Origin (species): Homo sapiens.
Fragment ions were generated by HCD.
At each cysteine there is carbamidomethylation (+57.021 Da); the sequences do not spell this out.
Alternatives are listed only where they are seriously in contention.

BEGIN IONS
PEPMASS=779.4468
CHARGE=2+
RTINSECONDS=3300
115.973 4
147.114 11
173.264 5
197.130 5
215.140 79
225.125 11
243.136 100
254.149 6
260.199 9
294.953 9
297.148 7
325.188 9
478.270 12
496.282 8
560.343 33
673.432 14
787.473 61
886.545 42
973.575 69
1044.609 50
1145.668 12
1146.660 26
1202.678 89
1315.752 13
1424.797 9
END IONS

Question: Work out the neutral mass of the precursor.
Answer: 1556.879 Da, i.e. (m/z − 1.00728) × 2.

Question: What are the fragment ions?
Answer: 147.11 -> y(1), 260.20 -> y(2), 560.34 -> y(5), 673.43 -> y(6), 787.47 -> y(7), 886.55 -> y(8), 973.58 -> y(9), 1044.61 -> y(10), 1145.67 -> y(11), 1202.68 -> y(12), 1315.75 -> y(13), 243.14 -> b(2), 225.13 -> b(2)-H2O, 496.28 -> b(5)-H2O, 215.14 -> a(2)

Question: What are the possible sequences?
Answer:
#1 ELLGTASVNLSNVLK: 99%

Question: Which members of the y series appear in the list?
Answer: y1, y2, y5, y6, y7, y8, y9, y10, y11, y12 and y13.

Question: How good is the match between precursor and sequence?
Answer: With a calculated m/z of 779.4460, the error comes to +1.1 ppm.

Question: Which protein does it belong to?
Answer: NEDD4-like E3 ubiquitin-protein ligase WWP2 (WWP2, O00308), residues 94 to 108.

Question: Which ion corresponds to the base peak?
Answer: The identity of the m/z 243.136 peak is b(2): the first 2 residues (EL), charge 1+.